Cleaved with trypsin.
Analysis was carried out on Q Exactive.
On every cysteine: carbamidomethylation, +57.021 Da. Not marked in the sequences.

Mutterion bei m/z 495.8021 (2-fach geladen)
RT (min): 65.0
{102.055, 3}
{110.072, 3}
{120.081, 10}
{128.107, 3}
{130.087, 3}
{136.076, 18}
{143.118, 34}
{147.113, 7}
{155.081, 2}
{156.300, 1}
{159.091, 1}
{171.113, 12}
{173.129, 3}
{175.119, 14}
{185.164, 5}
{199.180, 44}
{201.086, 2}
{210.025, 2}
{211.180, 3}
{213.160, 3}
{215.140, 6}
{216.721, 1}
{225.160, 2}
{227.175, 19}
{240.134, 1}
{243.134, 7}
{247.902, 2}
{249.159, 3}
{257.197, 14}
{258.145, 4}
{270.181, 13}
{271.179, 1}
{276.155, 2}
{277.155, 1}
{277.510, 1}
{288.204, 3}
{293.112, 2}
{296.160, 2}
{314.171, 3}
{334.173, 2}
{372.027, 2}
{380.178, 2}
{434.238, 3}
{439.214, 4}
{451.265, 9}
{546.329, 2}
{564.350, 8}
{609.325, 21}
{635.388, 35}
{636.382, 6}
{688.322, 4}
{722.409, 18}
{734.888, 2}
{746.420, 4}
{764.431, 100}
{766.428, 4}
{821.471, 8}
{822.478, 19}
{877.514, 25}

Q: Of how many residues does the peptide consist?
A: Residues: 8.

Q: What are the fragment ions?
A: 175.119 (y1), 288.204 (y2), 451.265 (y3), 564.350 (y4), 635.388 (y5), 764.431 (y6), 877.514 (y7), 227.175 (b2), 271.179 (y2-17), 434.238 (y3-17), 746.420 (y6-18), 199.180 (a2), 201.086 (EA internal), 215.140 (LE-28 internal), 243.134 (LE internal), 249.159 (IY-28 internal), 277.155 (IY internal), 296.160 (LEA-18 internal), 314.171 (LEA internal), 102.055 (immonium E), 136.076 (immonium Y)

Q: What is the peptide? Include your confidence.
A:
  ILEAIYIR, 99%
Likely also present: GIVLGLYEK (2+, m/z 496.30): 147.113 (y1), 171.113 (b2), 270.181 (b3), 276.155 (y2), 609.325 (y5), 722.409 (y6), 821.471 (y7)